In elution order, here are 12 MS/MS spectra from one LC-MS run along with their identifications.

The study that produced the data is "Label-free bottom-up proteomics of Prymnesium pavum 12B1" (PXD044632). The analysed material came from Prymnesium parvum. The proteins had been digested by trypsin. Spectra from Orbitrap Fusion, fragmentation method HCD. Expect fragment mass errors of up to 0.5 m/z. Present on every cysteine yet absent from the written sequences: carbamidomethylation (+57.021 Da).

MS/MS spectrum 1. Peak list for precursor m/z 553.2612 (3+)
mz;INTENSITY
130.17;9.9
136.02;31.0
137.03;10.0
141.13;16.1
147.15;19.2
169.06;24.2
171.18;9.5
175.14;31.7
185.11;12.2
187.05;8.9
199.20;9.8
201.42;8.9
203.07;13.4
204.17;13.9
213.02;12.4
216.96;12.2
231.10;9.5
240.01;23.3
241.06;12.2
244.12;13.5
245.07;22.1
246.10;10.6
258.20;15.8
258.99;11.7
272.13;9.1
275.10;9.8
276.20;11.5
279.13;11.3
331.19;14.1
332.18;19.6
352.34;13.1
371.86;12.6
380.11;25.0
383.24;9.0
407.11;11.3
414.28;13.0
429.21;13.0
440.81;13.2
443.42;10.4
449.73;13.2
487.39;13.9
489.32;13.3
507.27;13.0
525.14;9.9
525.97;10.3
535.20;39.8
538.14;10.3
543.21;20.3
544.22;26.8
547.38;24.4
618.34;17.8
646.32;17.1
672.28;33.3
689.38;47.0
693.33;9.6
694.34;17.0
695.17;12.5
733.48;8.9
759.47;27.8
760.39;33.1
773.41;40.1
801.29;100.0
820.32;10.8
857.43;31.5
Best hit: GRAEEEEPAAASQGAGK, near certain
Monoisotopic mass: 1656.7703 Da
Peak annotations: [(801.29, "b7"), (689.38, "y8"), (672.28, "b6"), (760.39, "y9"), (857.43, "y10"), (543.21, "b5"), (332.18, "y4"), (147.15, "y1"), (618.34, "y7"), (204.17, "y2"), (449.73, "b8++"), (429.21, "y10++"), (414.28, "b4"), (275.10, "y3"), (272.13, "b5++")]

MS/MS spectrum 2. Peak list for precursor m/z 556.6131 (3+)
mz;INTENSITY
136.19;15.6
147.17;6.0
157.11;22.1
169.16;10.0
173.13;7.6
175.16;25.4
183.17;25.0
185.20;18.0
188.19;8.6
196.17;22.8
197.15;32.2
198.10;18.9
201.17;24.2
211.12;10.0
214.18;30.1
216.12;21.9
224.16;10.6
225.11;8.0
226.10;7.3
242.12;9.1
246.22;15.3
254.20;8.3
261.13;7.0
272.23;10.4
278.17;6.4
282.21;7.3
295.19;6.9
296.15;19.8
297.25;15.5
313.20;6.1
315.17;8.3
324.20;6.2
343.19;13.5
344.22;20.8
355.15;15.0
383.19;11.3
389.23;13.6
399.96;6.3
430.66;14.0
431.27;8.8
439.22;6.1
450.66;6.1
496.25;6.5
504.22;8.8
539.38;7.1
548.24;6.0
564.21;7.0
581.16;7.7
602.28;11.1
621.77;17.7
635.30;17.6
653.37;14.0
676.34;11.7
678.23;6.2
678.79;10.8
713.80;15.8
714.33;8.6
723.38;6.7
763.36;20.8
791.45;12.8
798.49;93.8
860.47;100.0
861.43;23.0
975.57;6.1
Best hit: QLALSSAHPSGDDTLR, near certain
Monoisotopic mass: 1666.8275 Da
Peak annotations: [(860.47, "y8"), (214.18, "a2"), (175.16, "y1"), (861.43, "y8 M+1"), (157.11, "y1-H2O or b3++"), (763.36, "y7"), (296.15, "b3-NH3"), (621.77, "y12++"), (713.80, "y14++"), (430.66, "y8++"), (653.37, "b7-H2O"), (389.23, "y3"), (676.34, "y6"), (602.28, "y5-NH3"), (678.79, "y13++"), (224.16, "b2-H2O"), (242.12, "b2"), (504.22, "y4"), (295.19, "b3-H2O"), (496.25, "b5-NH3"), (975.57, "b10-NH3"), (313.20, "b3")]

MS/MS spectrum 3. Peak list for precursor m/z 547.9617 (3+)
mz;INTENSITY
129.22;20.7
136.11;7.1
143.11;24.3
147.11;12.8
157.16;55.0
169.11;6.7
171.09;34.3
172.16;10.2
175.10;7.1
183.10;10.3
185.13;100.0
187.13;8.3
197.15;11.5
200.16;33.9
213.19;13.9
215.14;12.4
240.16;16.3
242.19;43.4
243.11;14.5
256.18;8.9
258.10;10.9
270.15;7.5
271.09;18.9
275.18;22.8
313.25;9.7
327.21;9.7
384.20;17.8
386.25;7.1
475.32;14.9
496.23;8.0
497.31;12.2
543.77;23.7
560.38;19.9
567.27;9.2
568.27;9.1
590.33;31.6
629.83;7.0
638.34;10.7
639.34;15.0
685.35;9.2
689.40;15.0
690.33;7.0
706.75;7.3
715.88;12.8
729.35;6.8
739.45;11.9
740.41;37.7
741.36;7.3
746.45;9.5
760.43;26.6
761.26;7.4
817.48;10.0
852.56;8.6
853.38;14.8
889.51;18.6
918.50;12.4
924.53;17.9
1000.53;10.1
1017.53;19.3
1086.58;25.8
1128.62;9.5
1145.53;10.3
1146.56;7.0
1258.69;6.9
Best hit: LAAQIQQEAVDAEKK, near certain
Monoisotopic mass: 1640.8733 Da
Peak annotations: [(185.13, "b2"), (157.16, "a2"), (590.33, "y5"), (760.43, "y7"), (275.18, "y2"), (1017.53, "y9"), (889.51, "y8"), (384.20, "b4"), (689.40, "y6"), (475.32, "y4"), (147.11, "y1"), (497.31, "b5"), (739.45, "b14-H2O++"), (1145.53, "y10"), (1000.53, "y9-NH3"), (256.18, "b3"), (761.26, "y7 M+1"), (386.25, "y3-H2O"), (690.33, "y6 M+1"), (629.83, "y11++"), (1146.56, "y10 M+1"), (1258.69, "y11"), (729.35, "y13++")]

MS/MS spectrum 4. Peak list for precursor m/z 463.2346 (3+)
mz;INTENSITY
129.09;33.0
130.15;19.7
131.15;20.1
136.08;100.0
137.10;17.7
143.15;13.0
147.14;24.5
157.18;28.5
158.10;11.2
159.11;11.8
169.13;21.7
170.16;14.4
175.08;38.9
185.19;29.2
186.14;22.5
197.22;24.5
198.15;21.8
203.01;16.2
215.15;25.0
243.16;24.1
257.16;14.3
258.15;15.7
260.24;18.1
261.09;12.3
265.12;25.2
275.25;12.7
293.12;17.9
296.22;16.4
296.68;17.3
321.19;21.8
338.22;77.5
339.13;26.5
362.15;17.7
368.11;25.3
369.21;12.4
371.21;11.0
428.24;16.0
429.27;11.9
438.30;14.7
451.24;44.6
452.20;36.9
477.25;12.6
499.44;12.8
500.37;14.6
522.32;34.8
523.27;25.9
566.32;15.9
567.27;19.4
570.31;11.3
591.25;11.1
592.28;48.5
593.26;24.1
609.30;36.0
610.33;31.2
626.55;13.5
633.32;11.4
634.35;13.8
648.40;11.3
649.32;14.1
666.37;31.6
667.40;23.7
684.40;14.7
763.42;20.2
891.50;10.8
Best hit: QIHDDLGSAIYR, near certain
Monoisotopic mass: 1386.6892 Da
Peak annotations: [(136.08, "immonium Y"), (338.22, "y2"), (592.28, "b5-NH3 or y5-NH3"), (451.24, "y3"), (175.08, "y1"), (609.30, "b5 or y5"), (522.32, "y4"), (666.37, "y6"), (321.19, "y2-NH3"), (362.15, "b3-NH3 or b6++"), (477.25, "b4-NH3"), (591.25, "b5-H2O or y5-H2O")]

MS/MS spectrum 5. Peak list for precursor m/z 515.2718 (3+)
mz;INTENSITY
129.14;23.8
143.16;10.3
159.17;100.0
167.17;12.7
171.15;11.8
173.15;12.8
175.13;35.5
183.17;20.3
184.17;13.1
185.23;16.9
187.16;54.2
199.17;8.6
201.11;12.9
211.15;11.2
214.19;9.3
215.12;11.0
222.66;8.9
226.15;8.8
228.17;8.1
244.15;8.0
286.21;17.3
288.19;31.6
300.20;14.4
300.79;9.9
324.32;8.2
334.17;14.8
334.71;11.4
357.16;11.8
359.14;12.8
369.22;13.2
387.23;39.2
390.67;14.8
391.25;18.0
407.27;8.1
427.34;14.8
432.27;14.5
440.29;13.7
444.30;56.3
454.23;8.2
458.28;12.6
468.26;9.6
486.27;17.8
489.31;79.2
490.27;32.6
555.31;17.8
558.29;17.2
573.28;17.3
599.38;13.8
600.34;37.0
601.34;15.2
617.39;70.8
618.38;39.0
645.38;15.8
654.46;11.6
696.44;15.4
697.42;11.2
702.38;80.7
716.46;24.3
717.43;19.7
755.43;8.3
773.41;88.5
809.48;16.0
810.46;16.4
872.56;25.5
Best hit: SVVTADVVAGSNPTAR, near certain
Monoisotopic mass: 1542.8002 Da
Peak annotations: [(159.17, "a2"), (773.41, "y8"), (702.38, "y7"), (444.30, "y4"), (187.16, "b2"), (387.23, "b4 or y8++"), (175.13, "y1"), (872.56, "y9"), (486.27, "y10++"), (555.31, "b6-H2O"), (286.21, "b3"), (573.28, "b6"), (558.29, "y5"), (645.38, "y6"), (599.38, "b13++"), (440.29, "b5-H2O"), (369.22, "b4-H2O"), (458.28, "b5"), (222.66, "y4++"), (228.17, "y2-H2O")]

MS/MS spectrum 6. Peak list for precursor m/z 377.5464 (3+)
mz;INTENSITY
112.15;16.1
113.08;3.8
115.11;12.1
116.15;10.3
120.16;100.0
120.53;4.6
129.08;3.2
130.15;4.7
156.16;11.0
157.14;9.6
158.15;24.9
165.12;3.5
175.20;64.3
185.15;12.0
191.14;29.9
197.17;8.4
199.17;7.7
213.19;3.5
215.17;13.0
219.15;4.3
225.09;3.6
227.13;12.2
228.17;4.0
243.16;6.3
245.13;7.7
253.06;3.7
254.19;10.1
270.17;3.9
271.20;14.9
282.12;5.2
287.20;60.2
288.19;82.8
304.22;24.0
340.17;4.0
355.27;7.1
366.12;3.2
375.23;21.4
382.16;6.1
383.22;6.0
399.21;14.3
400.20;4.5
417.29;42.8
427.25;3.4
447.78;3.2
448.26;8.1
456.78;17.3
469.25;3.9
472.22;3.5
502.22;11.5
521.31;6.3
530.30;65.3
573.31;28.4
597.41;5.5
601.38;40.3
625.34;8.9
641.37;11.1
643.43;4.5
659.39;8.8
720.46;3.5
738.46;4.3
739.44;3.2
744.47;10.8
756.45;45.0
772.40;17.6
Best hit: AFRPEIELR, near certain
Monoisotopic mass: 1129.6244 Da
Peak annotations: [(120.16, "immonium F"), (288.19, "y2"), (530.30, "y8++ or y4"), (175.20, "y1"), (756.45, "y6"), (417.29, "y3"), (601.38, "b5"), (191.14, "a2"), (158.15, "y1-NH3"), (375.23, "b3"), (456.78, "y7++"), (271.20, "y2-NH3"), (399.21, "y3-H2O"), (641.37, "y5-H2O"), (659.39, "y5"), (219.15, "b2"), (738.46, "y6-H2O"), (270.17, "y2-H2O"), (472.22, "b4")]

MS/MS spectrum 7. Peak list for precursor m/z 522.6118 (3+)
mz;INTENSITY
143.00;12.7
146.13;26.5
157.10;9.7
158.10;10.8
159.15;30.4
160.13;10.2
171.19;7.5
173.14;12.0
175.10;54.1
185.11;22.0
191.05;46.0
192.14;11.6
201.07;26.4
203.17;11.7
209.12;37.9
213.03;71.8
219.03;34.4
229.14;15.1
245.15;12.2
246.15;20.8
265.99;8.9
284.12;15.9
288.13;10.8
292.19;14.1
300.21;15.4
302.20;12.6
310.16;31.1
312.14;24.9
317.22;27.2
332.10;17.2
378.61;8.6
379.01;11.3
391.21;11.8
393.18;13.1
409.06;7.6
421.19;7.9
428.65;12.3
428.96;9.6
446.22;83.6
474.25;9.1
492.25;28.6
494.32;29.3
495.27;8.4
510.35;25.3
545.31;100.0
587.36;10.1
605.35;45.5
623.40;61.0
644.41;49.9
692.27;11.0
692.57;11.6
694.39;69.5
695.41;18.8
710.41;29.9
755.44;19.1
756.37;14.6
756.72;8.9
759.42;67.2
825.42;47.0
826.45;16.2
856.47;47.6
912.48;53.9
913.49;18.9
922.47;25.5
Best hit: AHTVTLSPDVVEAAR, near certain
Monoisotopic mass: 1564.8209 Da
Peak annotations: [(545.31, "y5"), (446.22, "y4"), (759.42, "y7"), (623.40, "b6"), (175.10, "y1"), (644.41, "y6"), (856.47, "y8"), (605.35, "b6-H2O"), (209.12, "b2"), (310.16, "b3"), (159.15, "y3++"), (710.41, "b7"), (492.25, "b5-H2O"), (317.22, "y3"), (922.47, "b9"), (510.35, "b5"), (246.15, "y2"), (300.21, "y3-NH3"), (229.14, "y2-NH3"), (292.19, "b3-H2O"), (428.65, "y8++"), (391.21, "b4-H2O"), (158.10, "y1-NH3"), (157.10, "y1-H2O"), (409.06, "b4")]

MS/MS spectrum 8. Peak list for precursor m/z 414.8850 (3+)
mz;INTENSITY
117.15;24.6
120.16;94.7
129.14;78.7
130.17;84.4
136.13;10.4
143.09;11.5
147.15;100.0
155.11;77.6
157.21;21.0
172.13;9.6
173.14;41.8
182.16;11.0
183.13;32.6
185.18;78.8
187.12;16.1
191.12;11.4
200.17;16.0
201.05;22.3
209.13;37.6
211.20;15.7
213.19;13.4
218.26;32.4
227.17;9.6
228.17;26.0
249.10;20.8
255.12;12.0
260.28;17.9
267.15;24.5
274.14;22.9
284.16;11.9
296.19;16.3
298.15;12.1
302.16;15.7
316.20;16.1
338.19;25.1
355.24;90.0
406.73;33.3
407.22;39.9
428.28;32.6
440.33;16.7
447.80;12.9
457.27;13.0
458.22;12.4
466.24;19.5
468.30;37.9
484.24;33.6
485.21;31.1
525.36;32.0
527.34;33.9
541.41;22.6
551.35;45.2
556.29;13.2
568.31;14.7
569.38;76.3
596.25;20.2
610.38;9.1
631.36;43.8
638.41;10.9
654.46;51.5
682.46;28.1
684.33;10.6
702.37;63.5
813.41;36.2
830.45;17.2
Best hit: EALVQAFEHAK, near certain
Monoisotopic mass: 1241.6404 Da
Peak annotations: [(147.15, "y1"), (120.16, "immonium F"), (355.24, "y3"), (129.14, "y1-H2O"), (702.37, "y6"), (631.36, "y5"), (173.14, "a2"), (484.24, "y4"), (183.13, "b2-H2O"), (218.26, "y2"), (338.19, "y3-NH3"), (541.41, "b5"), (201.05, "b2"), (466.24, "y4-H2O"), (830.45, "y7"), (296.19, "b3-H2O"), (316.20, "y5++"), (200.17, "y2-H2O")]

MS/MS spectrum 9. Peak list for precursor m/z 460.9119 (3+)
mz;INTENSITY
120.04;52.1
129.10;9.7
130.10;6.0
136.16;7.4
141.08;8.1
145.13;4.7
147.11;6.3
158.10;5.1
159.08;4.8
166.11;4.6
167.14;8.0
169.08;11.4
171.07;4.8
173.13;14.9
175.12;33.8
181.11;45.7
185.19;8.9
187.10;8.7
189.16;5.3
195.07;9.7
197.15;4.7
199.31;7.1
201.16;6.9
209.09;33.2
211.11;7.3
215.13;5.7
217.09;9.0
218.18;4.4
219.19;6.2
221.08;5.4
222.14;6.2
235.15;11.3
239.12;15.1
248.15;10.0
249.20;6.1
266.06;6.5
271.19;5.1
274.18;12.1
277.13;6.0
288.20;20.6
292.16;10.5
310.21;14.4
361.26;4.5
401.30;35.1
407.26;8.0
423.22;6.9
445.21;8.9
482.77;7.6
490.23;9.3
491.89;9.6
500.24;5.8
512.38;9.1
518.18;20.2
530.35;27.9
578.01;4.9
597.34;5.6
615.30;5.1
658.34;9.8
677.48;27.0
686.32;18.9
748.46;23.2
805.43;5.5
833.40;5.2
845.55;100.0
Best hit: EPATHPAFELLR, near certain
Monoisotopic mass: 1379.7197 Da
Peak annotations: [(845.55, "y7"), (120.04, "immonium F"), (401.30, "y3"), (175.12, "y1"), (209.09, "b2-H2O"), (530.35, "y4"), (677.48, "y5"), (748.46, "y6"), (288.20, "y2"), (518.18, "b5-H2O"), (686.32, "b7-H2O"), (491.89, "y8++"), (512.38, "y4-H2O"), (423.22, "y7++"), (201.16, "y3++"), (833.40, "b8-H2O"), (271.19, "y2-NH3"), (615.30, "b6-H2O"), (158.10, "y1-NH3"), (578.01, "y10++")]

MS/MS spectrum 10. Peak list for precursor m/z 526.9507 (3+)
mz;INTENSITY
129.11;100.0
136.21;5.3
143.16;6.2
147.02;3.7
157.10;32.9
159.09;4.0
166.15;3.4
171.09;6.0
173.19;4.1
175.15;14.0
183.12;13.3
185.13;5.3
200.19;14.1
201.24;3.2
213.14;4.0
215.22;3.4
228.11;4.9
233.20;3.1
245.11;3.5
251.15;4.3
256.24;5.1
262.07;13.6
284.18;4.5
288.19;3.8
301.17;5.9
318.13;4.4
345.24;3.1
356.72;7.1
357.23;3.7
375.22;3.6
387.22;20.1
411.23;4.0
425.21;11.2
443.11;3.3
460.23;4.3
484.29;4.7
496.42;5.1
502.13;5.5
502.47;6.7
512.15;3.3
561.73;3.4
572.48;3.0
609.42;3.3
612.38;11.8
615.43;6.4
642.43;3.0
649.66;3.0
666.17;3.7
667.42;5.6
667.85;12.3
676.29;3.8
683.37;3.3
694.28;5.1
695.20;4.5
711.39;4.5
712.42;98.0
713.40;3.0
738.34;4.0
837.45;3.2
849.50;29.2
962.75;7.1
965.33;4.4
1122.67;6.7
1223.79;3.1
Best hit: GVAQTCLHPIDVLR, near certain
Monoisotopic mass: 1577.8348 Da
Peak annotations: [(129.11, "a2"), (712.42, "y6"), (157.10, "b2"), (849.50, "y7"), (387.22, "y3"), (200.19, "a3"), (175.15, "y1"), (667.85, "y11-NH3++ or y11-H2O++"), (612.38, "y10++"), (425.21, "y7++ or b8-H2O++"), (1122.67, "y9"), (615.43, "y5"), (228.11, "b3"), (484.29, "y4-H2O"), (676.29, "y11++"), (288.19, "y2"), (561.73, "y9++"), (1223.79, "y10"), (713.40, "y6 M+1")]

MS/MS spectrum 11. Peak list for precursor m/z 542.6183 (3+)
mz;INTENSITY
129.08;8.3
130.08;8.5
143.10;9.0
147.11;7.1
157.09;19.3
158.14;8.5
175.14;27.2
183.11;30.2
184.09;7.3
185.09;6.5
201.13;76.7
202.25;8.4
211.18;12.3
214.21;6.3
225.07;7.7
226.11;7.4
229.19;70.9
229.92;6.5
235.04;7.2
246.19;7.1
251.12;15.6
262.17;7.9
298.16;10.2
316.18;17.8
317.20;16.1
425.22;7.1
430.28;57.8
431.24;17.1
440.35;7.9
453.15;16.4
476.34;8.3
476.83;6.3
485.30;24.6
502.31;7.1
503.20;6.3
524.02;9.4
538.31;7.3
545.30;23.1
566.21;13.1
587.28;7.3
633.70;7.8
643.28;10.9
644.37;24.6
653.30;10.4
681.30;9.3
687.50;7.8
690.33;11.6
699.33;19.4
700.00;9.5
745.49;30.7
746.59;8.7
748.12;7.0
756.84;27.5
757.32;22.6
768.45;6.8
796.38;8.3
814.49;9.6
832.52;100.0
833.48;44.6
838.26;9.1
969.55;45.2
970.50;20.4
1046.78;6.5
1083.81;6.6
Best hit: LDLSDLHSTVDIAAR, near certain
Monoisotopic mass: 1624.8420 Da
Peak annotations: [(832.52, "y8"), (201.13, "a2"), (229.19, "b2"), (430.28, "y4"), (969.55, "y9"), (833.48, "y8 M+1"), (745.49, "y7"), (756.84, "y14++"), (175.14, "y1"), (485.30, "y9++"), (644.37, "y6"), (545.30, "y5"), (970.50, "y9 M+1"), (699.33, "y13++"), (157.09, "y1-H2O"), (431.24, "y4 M+1"), (317.20, "y3"), (211.18, "b2-H2O"), (643.28, "y12++"), (814.49, "y8-H2O"), (746.59, "y7 M+1"), (476.34, "y9-H2O++"), (246.19, "y2")]

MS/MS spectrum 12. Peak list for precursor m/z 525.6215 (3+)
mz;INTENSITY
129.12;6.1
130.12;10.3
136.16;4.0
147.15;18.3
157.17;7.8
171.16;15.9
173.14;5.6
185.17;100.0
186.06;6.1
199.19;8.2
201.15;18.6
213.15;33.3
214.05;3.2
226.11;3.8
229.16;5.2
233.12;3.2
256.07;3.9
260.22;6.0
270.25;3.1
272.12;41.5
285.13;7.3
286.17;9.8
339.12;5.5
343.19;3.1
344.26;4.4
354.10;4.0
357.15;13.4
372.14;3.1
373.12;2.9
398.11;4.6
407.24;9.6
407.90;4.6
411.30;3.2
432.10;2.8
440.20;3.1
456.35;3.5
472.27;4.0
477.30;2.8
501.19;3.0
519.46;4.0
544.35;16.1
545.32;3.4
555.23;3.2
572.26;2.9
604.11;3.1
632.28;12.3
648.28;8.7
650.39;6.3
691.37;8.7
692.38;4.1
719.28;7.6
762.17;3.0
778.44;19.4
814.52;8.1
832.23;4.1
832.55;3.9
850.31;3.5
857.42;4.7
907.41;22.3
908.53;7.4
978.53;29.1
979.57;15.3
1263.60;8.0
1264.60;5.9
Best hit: IVVGDLAESFHFIK, near certain
Monoisotopic mass: 1573.8504 Da
Peak annotations: [(185.17, "a2"), (213.15, "b2"), (978.53, "y8"), (907.41, "y7"), (778.44, "y6"), (147.15, "y1"), (544.35, "y4"), (979.57, "y8 M+1"), (632.28, "y11++"), (130.12, "y1-NH3"), (407.24, "y3"), (691.37, "y5"), (1263.60, "y11"), (908.53, "y7 M+1"), (650.39, "b7-H2O"), (129.12, "y1-H2O"), (260.22, "y2"), (1264.60, "y11 M+1"), (692.38, "y5 M+1"), (545.32, "y4 M+1")]